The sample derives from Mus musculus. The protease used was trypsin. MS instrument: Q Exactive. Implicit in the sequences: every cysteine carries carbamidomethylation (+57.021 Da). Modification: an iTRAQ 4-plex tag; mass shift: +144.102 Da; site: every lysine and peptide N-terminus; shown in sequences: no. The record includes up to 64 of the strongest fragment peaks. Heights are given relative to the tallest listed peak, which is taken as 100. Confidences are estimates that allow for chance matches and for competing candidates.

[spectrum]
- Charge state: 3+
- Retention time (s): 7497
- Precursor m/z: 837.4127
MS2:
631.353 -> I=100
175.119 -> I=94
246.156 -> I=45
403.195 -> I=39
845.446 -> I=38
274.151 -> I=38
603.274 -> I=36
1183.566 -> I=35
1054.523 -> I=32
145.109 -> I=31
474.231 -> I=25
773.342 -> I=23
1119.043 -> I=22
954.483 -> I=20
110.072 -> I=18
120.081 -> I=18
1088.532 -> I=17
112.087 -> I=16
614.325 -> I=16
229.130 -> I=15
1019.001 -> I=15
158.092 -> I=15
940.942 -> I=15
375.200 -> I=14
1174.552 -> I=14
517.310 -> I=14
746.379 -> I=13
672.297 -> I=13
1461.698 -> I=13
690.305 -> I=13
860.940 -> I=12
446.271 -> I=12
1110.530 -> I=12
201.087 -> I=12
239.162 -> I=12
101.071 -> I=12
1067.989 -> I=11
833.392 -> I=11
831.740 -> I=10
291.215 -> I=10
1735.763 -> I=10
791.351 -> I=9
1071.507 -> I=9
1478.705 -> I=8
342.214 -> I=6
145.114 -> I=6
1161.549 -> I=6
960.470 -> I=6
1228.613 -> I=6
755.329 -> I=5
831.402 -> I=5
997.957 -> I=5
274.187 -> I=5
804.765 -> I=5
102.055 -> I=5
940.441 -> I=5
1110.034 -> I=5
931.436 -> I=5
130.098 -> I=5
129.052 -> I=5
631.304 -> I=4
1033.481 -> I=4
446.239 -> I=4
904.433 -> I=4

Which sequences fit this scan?
  EEAESTLQSFRQDVDNASLAR - 99%

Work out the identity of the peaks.
175.119 y1, 246.156 y2, 446.271 y4, 517.310 y5, 631.353 y6, 746.379 y7, 845.446 y8, 960.470 y9, 1088.532 y10, 954.483 y17²⁺, 1019.001 y18²⁺, 1054.523 y19²⁺, 1119.043 y20²⁺, 274.151 b1, 403.195 b2, 474.231 b3, 603.274 b4, 690.305 b5, 791.351 b6, 904.433 b7, 833.392 b13²⁺, 940.441 b15²⁺, 158.092 y1-NH3, 229.130 y2-NH3, 342.214 y3-NH3, 614.325 y6-NH3, 1071.507 y10-NH3, 1461.698 y13-NH3, 1110.034 y20-H2O²⁺, 1110.530 y20-NH3²⁺, 672.297 b5-H2O, 773.342 b6-H2O, 931.436 b15-H2O²⁺, 1067.989 b18-NH3²⁺, 375.200 a2, 446.239 a3, 831.402 prec-H2O³⁺, 831.740 prec-NH3³⁺, 201.087 int EA, 101.071 Q immonium, 102.055 E immonium, 112.087 R-NH3 immonium, 120.081 F immonium, 145.109 intact tag

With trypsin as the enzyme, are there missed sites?
Yes, 1; the enzyme did not cut after R11.